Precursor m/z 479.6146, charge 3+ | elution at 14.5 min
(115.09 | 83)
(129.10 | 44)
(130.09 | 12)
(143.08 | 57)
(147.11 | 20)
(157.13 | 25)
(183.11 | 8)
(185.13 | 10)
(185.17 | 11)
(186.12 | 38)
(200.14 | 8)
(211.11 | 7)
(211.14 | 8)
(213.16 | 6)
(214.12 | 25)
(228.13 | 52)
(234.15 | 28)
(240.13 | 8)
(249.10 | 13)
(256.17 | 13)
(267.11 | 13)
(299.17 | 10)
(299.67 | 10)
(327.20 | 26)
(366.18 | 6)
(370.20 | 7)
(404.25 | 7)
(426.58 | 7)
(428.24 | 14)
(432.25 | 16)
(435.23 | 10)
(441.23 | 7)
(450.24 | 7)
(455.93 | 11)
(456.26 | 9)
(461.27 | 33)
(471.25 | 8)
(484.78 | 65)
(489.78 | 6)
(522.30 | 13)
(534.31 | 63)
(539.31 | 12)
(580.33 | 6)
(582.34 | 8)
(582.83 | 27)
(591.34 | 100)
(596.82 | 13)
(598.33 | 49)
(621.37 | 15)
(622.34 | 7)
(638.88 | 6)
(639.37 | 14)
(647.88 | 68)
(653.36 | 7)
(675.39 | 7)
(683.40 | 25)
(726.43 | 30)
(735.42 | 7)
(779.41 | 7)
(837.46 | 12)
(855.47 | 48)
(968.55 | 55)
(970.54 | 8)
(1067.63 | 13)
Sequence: AALNVIEKHGGISK
Probability correct: 0.99
Chemical formula: C63H109N19O19
Calculated monoisotopic mass: 1435.8147 Da
Mass error: +5.0 ppm
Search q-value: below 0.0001
Organism: Methanococcus maripaludis
Stretches of unproven order: G11-I12
Labelled peaks: 115.09 is a2; 129.10 is y1-H2O; 130.09 is y1-NH3; 143.08 is b2; 147.11 is y1; 157.13 is int(AL-CO); 185.13 is int(AL); 185.17 is int(VI-CO); 186.12 is int(NV-CO); 200.14 is int(LN-CO); 213.16 is int(VI); 214.12 is int(NV); 228.13 is int(LN); 234.15 is y2; 256.17 is b3; 299.17 is int(ALN); 299.67 is y6++; 327.20 is int(LNV); 404.25 is y4; 428.24 is y8++; 432.25 is y12+++; 455.93 is y13+++; 461.27 is y5; 484.78 is y9++; 534.31 is y10++; 580.33 is y6-H2O; 582.34 is y11-H2O++; 582.83 is y11-NH3++; 591.34 is y11++; 598.33 is y6; 638.88 is y12-H2O++; 639.37 is y12-NH3++; 647.88 is y12++; 683.40 is y13++; 726.43 is y7; 837.46 is y8-H2O; 855.47 is y8; 968.55 is y9; 1067.63 is y10

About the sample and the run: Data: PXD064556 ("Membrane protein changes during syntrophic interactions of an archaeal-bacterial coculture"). Species listed for the study: Nitratidesulfovibrio vulgaris str. Hildenborough and Methanococcus maripaludis S2. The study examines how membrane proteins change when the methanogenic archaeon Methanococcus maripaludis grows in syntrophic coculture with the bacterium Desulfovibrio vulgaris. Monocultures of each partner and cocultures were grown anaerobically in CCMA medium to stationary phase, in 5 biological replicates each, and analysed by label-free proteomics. The digest was prepared with trypsin. Instrument: Orbitrap Exploris 480 (fragmentation by HCD).